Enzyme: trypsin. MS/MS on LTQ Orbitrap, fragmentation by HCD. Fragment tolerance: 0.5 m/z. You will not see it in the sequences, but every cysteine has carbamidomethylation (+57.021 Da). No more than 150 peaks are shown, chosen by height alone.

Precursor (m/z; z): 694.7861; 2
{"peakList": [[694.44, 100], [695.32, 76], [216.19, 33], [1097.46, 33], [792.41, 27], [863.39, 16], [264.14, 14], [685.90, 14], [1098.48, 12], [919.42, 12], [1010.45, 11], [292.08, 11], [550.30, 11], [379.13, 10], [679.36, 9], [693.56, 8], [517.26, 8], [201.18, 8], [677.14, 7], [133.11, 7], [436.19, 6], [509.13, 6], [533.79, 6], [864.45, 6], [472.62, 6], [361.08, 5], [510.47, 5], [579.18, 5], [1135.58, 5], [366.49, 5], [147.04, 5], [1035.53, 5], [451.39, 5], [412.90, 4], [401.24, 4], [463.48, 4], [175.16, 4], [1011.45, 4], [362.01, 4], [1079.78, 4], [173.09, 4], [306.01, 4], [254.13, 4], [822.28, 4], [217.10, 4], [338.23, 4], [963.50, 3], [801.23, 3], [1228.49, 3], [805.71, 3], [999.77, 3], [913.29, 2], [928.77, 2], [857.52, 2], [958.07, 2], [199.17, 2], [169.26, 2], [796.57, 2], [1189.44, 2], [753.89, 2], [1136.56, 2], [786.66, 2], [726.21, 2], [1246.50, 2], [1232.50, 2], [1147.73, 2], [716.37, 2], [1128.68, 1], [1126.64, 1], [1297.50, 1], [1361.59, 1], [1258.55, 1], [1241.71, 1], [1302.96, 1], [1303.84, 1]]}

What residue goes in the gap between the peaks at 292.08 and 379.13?
That is a gap of 87.05, so it matches serine (S) (residue mass 87.03).

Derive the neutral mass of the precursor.
1387.558 Da. Working: subtract the proton mass 1.00728 from the m/z, then multiply by 2.

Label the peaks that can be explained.
y1	147.04
y3	436.19
y4	550.30
y5	679.36
y6	792.41
y7	863.39
y8	1010.45
y9	1097.46
y10	1228.49
b2	292.08
b3	379.13
b3-H2O	361.08
b4-NH3	509.13
b5-H2O	579.18
a1	133.11
a2	264.14
parent-H2O²⁺	685.90
y7 isotope	864.45
y8 isotope	1011.45
y9 isotope	1098.48

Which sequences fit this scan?
CMSFALENCEK
Confidence in the match: 99%
Competing matches: none in contention